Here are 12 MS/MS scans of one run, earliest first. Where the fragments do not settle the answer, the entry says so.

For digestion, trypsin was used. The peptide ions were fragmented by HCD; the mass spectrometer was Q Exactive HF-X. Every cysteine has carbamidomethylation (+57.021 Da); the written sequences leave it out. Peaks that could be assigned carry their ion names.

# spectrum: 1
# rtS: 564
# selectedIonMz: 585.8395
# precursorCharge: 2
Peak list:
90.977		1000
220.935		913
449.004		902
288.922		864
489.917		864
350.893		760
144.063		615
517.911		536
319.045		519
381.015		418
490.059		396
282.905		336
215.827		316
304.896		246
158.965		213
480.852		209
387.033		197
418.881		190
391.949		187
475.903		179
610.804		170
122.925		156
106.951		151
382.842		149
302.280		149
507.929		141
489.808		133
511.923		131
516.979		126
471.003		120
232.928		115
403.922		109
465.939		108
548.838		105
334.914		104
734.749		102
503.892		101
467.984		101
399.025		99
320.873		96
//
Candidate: unassigned

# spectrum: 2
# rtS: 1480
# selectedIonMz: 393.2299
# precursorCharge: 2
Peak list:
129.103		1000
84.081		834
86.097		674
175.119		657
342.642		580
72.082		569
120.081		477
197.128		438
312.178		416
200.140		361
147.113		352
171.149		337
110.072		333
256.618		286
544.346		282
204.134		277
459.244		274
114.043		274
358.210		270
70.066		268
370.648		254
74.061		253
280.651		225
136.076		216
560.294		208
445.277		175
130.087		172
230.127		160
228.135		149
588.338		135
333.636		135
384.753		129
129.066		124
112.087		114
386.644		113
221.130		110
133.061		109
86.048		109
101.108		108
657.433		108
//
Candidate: not identified

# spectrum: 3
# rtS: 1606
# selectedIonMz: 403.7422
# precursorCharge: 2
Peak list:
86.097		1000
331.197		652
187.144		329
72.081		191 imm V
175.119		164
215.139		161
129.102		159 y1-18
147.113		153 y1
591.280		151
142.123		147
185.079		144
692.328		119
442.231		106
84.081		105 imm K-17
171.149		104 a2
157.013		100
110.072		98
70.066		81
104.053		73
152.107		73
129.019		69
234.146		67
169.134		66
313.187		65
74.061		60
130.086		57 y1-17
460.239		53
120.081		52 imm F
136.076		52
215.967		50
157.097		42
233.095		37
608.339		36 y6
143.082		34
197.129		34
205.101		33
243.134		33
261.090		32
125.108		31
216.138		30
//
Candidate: VVFSGVAK
ID confidence: 0.55
Likely co-fragmented peptide: LTMEPSK [z=2] - b2 215.139, y2 234.146, y3 331.197, y4 460.239, y5 591.280, y6 692.328

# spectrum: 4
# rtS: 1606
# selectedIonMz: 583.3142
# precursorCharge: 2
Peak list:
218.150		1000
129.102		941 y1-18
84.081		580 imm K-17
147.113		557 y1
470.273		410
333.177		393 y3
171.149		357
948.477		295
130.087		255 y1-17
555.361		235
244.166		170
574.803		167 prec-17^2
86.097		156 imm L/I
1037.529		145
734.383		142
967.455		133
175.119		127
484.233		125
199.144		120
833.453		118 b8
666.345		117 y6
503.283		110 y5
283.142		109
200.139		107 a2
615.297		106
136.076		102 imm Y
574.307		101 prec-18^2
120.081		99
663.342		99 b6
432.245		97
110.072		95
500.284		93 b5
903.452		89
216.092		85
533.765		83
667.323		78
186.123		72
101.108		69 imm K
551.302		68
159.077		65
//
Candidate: VQGKSYGLADK
ID confidence: 0.35
Competing matches: VQGKSYGLDAK 0.25
These differ by one swap of neighbours.

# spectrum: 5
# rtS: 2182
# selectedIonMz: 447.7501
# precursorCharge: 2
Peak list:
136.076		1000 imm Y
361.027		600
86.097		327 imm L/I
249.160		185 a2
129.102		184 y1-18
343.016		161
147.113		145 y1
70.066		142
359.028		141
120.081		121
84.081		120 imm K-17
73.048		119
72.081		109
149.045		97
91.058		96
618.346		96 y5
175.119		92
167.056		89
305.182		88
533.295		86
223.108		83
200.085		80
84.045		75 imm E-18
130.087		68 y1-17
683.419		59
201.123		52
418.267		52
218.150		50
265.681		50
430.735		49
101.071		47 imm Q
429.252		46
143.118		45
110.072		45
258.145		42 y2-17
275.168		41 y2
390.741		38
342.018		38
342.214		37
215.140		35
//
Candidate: YLTLEQK
ID confidence: 0.60

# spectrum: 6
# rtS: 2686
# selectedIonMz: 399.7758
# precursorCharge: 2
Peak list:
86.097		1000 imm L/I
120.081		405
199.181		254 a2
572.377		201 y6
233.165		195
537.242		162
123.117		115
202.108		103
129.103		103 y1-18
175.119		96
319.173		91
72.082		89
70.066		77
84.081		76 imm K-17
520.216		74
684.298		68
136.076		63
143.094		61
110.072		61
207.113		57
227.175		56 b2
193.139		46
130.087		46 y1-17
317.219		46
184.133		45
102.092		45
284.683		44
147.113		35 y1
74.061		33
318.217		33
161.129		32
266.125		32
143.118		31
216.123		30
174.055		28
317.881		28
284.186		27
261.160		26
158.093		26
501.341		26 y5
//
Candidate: LLAILAGK
ID confidence: 0.20
Competing matches: LLALIAGK 0.20
Leucine and isoleucine cannot be told apart here.

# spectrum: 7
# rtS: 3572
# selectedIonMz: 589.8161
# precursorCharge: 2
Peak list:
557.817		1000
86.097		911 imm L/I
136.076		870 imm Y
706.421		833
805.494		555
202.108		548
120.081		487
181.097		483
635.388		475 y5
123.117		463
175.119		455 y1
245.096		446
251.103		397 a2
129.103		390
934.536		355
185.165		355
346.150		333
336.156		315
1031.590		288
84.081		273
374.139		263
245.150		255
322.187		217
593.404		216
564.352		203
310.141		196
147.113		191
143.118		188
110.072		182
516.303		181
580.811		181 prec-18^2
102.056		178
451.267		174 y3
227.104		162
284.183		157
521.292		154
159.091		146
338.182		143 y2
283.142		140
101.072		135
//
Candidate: YDAPPIALYR
ID confidence: 0.45

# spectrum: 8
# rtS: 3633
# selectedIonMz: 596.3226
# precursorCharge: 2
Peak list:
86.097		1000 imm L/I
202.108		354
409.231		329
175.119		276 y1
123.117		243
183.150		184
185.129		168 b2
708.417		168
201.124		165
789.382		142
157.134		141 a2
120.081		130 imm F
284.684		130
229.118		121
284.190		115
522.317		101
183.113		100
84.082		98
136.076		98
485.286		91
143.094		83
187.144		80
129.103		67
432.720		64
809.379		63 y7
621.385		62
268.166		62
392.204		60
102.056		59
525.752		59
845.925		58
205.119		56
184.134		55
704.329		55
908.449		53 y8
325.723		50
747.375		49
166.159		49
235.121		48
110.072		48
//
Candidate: ALVVDDASFVR
ID confidence: 0.75
Likely co-fragmented peptide: LDGSEFSNRYDTATISVLPHR [z=4] - b2 229.118, y3 409.231, y4 522.317, y5 621.385, y6 708.417

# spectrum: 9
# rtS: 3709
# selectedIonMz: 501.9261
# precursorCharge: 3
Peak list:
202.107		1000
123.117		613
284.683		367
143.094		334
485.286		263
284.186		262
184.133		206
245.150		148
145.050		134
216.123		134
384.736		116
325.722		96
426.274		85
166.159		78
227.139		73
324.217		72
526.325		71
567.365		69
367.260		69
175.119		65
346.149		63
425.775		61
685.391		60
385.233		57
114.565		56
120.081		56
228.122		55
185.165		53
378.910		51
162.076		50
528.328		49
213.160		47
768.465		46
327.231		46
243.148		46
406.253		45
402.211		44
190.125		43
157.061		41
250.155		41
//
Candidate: SDLDDIVENSLRK
ID confidence: 0.55
Competing matches: IDRRMGENIWGR picked at isotope +1 0.10
The evidence is split between these peptides.

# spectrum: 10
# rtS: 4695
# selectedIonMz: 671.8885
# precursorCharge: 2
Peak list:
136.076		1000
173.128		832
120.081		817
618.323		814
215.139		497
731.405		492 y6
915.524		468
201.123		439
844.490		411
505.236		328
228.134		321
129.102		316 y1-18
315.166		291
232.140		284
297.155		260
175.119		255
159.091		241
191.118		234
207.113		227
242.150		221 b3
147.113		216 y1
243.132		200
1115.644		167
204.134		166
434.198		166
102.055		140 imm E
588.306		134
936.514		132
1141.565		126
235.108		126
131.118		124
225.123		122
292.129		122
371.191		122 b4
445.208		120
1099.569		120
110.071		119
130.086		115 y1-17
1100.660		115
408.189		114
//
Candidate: ALGELKARELDK
ID confidence: 0.75
Competing matches: GGISWVRVGRGAK 0.10
The evidence is split between these peptides.

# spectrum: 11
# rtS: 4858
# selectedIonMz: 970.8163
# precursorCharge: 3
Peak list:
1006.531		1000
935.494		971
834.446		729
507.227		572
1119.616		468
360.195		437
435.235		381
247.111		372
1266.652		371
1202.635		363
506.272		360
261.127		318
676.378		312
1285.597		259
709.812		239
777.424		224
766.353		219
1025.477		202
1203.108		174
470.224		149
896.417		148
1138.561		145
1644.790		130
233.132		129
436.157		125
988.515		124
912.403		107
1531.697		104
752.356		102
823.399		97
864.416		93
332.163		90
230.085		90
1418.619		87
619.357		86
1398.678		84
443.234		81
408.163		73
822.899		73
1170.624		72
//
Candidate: not identified

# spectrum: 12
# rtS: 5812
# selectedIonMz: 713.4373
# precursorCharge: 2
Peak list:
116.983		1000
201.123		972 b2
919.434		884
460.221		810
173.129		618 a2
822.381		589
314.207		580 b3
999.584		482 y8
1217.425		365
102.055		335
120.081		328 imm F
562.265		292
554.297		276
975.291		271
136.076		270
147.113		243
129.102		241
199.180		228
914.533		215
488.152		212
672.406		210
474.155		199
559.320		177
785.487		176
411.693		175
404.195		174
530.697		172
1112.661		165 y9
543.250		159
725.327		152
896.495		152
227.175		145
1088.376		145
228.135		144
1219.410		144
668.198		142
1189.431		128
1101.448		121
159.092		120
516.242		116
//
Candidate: LSLLHALSRLFR
ID confidence: 0.35